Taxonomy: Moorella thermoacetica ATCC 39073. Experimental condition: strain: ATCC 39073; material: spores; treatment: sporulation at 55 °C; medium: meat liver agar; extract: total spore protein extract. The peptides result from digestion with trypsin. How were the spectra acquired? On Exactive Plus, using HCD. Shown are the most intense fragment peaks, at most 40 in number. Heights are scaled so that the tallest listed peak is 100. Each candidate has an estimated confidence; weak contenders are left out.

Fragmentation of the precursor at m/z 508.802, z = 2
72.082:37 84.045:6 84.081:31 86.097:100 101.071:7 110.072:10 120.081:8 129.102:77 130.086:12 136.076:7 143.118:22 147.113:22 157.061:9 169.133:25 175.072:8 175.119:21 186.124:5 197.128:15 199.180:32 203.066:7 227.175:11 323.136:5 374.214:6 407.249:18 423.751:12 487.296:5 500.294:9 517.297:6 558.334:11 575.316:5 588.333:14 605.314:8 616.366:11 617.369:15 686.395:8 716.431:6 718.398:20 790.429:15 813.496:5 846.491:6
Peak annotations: y1 147.113 | y5 605.314 | y6 718.398 | y7 846.491 | y7++ 423.751 | y1-H2O 129.102 | y1-NH3 130.086 | a2 143.118 | p-NH3++ 500.294 | V immonium 72.082 | E-H2O immonium 84.045 | K-NH3 immonium 84.081 | L/I immonium 86.097
Call: GLKLEETVK
Confidence in the match: 99%
Close rivals: none close
Theoretical neutral mass: 1015.5914 Da | Cleavages seen: 4 of 8 | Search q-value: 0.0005 | Order not shown by the fragments: G1-L2, E5-V8